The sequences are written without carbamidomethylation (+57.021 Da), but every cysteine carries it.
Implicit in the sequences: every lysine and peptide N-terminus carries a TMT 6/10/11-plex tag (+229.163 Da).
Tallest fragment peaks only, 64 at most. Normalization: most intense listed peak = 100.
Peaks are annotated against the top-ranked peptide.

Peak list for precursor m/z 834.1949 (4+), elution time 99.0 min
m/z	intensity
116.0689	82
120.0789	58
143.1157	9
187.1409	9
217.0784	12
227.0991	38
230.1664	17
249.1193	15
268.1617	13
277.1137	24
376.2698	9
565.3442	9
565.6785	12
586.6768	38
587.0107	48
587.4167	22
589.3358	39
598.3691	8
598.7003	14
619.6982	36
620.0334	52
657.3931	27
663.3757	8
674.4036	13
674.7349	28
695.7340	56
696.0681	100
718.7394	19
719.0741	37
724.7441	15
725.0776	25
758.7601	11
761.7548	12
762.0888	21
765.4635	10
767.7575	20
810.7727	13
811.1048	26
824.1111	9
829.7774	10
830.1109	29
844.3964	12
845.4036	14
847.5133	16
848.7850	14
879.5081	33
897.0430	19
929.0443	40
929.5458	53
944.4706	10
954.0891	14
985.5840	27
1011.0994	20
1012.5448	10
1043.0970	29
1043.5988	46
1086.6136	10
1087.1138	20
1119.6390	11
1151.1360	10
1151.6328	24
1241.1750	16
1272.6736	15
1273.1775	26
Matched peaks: 696.0681 b12^3+i | 116.0689 y1 | 120.0789 immonium F | 695.7340 b12^3 | 929.5458 b10^2+i | 620.0334 b10^3+i | 587.0107 b9^3+i | 1043.5988 b12^2+i | 929.0443 b10^2 | 227.0991 y2-H2O | 586.6768 b9^3 | 619.6982 b10^3 | 879.5081 b9^2 | 1043.0970 b12^2 | 830.1109 b16^3+i | 985.5840 b11^2 | 657.3931 b11^3 | 1273.1775 b17^2+i | 811.1048 b15^3+i | 725.0776 b13^3+i | 1151.6328 b14^2+i | 587.4167 b1 | 767.7575 b14^3 | 1087.1138 b13^2+i | 230.1664 cleaved tag | 1272.6736 b17^2 | 724.7441 b13^3 | 848.7850 b17^3 | 810.7727 b15^3 | 1086.6136 b13^2 | 829.7774 b16^3 | 1151.1360 b14^2
Sequence: KPKPM(ox)LETEVLDSEEGGLATIFEP, 0.90
Precursor mass error: -15.9 ppm; Bond coverage: 11 of 23; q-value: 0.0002; Protein: Exportin-5 (Xpo5, Q924C1); Residues: 1181-1204; Species: Mus musculus; Residues whose order the peaks leave open: P2-E9, L18-E23

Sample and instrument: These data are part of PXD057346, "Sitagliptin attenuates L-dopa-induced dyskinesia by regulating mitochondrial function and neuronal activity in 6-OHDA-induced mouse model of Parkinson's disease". The sample comes from Mus musculus. Protease: trypsin. Mass spectrometer Orbitrap Exploris 240, fragmentation HCD.